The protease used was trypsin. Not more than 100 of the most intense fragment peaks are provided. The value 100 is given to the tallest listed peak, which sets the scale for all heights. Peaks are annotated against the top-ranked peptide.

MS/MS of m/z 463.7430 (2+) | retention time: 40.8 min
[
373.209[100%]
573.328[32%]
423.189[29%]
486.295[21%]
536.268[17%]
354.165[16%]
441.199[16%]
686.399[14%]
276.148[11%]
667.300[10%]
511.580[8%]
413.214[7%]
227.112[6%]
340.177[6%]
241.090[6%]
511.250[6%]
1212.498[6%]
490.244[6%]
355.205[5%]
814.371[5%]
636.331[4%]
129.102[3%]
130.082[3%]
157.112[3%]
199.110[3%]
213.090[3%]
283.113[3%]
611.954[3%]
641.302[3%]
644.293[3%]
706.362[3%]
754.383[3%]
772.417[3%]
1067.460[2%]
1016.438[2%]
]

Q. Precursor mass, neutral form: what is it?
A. 925.471 Da [(m/z − 1.00728) × 2].

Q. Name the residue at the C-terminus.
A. Residue: lysine (K).

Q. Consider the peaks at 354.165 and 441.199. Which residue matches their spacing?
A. That is a gap of 87.034, so it matches serine (S) (residue mass 87.032).

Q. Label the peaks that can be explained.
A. 373.209 (y3); 486.295 (y4); 573.328 (y5); 686.399 (y6); 241.090 (b2); 354.165 (b3); 441.199 (b4); 129.102 (y1-H2O); 355.205 (y3-H2O); 423.189 (b4-H2O); 536.268 (b5-H2O); 213.090 (a2)

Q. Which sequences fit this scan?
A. [Gln->pyro-Glu]-QELSIPEK
Probability: 99%

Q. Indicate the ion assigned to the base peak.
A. m/z 373.209 is assigned as y3, that is, the last 3 residues (PEK), charge 1+.

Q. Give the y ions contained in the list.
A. y3, y4, y5 and y6.

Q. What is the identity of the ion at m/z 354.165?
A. The ion observed at m/z 354.165 is b3. It represents the first 3 residues (QEL), charge 1+.

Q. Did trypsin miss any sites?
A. No missed sites.